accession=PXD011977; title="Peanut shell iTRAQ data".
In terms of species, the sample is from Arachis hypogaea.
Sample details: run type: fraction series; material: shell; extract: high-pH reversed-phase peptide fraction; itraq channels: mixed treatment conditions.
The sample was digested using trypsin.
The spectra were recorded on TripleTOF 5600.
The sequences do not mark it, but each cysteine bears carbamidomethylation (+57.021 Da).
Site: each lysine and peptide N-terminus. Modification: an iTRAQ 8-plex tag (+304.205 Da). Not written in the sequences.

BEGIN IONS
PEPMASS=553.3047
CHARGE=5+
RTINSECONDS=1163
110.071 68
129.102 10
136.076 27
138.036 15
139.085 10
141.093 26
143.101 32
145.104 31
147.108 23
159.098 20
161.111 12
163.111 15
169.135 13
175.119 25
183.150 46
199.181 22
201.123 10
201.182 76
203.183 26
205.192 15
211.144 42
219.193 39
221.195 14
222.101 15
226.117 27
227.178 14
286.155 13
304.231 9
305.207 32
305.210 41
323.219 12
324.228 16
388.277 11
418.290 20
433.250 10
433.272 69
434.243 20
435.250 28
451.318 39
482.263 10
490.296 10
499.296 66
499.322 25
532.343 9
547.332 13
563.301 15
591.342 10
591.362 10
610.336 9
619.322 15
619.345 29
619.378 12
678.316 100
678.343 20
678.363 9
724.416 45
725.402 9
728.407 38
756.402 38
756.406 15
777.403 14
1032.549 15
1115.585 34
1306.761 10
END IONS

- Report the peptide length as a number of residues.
  17 residues long.

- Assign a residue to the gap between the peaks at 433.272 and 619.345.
  The peaks are 186.073 apart, matching tryptophan (W) with residue mass 186.079.

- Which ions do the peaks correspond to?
  110.071 (imm H), 136.076 (imm Y), 175.119 (y1), 286.155 (y2-NH3), 305.210 (whole tag), 433.272 (b1), 435.250 (b4(2+)), 482.263 (y4-NH3), 499.296 (y4), 591.362 (a2), 610.336 (y5-NH3), 619.345 (b2), 724.416 (y6), 728.407 (a3), 756.406 (b3), 777.403 (y16(3+)), 1032.549 (b5), 1115.585 (b6-H2O)

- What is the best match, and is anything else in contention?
  QWHLYTVMDQKPQPVQR
Reliability: 0.99
Alternative assignments: none in contention

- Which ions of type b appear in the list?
  b1, b2, b3, b4 and b5.

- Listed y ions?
  y1, y4, y6 and y16.

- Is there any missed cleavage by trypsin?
  Count: 0.